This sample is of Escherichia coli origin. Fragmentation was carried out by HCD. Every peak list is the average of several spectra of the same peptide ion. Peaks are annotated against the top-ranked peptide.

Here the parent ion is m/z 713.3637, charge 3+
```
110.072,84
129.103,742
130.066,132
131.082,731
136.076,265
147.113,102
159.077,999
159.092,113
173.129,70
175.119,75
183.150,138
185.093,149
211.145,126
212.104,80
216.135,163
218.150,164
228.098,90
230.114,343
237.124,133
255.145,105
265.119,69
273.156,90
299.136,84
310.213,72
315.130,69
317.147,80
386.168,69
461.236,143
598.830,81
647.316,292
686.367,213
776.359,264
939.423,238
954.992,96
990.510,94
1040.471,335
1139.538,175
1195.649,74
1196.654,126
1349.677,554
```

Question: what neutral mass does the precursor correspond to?
M = (m/z − 1.00728) × 3 = 2137.069 Da.

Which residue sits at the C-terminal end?
Lysine, i.e. K.

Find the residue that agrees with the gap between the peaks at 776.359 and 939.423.
Between the peaks lies a gap of 163.064, matching tyrosine (Y), for which the residue mass is 163.063.

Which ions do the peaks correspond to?
159.077 [b2], 129.103 [y1-H2O], 131.082 [a2], 1349.677 [y11], 230.114 [b3], 1040.471 [y8], 647.316 [y5], 136.076 [Imm-Y], 776.359 [y6], 939.423 [y7], 1139.538 [y9], 218.150 [y2], 216.135 [int. SK], 461.236 [y4], 183.150 [int. PI-CO], 237.124 [int. TY-CO], 211.145 [int. PI], 159.092 [Imm-W], 255.145 [int. GSK-H2O], 147.113 [y1], 954.992 [y17^2], 990.510 [y18^2], 273.156 [int. GSK], 299.136 [b4-H2O], 317.147 [b4], 212.104 [b3-H2O], 310.213 [int. PIV], 386.168 [b5-H2O], 265.119 [int. TY], 315.130 [int. NEA]

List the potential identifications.
SAASSLGSKPIVTYEWNEAK
Est. probability: 99%